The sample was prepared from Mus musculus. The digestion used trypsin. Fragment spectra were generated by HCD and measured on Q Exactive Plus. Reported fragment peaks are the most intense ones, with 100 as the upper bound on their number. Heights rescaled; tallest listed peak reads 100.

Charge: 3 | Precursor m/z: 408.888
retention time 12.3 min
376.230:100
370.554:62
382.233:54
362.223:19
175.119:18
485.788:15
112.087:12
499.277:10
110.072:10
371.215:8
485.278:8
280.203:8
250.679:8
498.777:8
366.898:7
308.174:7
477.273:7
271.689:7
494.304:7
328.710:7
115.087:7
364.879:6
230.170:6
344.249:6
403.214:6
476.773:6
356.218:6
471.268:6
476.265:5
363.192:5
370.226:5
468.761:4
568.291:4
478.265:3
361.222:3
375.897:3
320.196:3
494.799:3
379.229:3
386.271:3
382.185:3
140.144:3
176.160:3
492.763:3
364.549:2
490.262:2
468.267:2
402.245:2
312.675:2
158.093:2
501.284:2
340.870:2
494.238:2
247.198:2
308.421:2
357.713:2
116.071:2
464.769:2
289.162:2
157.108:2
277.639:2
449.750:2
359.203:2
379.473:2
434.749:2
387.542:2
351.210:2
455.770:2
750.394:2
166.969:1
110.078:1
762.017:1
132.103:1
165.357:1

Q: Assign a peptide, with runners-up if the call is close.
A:
  (tmt)-RRNS(ph)INR - 99%

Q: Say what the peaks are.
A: 376.230 prec-H3PO4³⁺, 175.119 y1, 112.087 Imm-R-NH3, 271.689 b2²⁺, 328.710 b3²⁺, 230.170 cleaved tag, 403.214 prec-NH3³⁺, 471.268 y4-H3PO4, 320.196 b3-NH3²⁺, 386.271 b1, 402.245 y3, 158.093 y1-NH3, 289.162 y2, 157.108 y1-H2O

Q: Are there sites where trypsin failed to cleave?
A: Cleavage did not occur after R1 and R2; the total is 2.

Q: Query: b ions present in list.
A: b1, b2 and b3.